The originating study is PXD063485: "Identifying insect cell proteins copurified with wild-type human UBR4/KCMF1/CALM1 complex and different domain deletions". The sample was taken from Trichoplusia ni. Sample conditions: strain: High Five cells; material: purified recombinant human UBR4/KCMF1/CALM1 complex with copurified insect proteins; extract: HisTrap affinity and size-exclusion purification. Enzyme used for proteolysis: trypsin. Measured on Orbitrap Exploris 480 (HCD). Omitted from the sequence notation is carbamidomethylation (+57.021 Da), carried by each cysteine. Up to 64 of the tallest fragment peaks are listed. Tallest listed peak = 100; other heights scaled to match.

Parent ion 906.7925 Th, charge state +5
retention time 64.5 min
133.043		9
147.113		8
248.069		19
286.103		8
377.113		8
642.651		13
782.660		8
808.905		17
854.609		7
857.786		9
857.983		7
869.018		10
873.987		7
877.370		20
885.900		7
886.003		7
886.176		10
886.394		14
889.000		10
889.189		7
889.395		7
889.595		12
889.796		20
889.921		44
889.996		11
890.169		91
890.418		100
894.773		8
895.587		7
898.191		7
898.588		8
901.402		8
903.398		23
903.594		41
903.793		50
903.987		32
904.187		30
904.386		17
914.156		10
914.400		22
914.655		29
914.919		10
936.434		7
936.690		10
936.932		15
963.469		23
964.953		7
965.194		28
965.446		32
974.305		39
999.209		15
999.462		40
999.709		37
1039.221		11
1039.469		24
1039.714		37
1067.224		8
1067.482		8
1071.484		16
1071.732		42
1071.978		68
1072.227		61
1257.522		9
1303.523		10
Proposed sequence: SCECHNGEPRCAMERCPVLTCPPDQTLRQLPGQCCQK - 60%
Annotation:
immonium C(cam): 133.043
y1: 147.113
b2: 248.069
b3: 377.113
y16+++: 642.651
y13++: 808.905
b21+++: 869.018
y7: 877.370
y36^5: 889.395
y36^5 isotope: 889.595
y36^5 2nd isotope: 889.796
y36^5 3rd isotope: 889.996
parent-NH3^5: 903.398
parent-NH3^5 isotope: 903.594
parent-NH3^5 2nd isotope: 903.793
parent-NH3^5 3rd isotope: 903.987
y16++: 963.469
b8: 974.305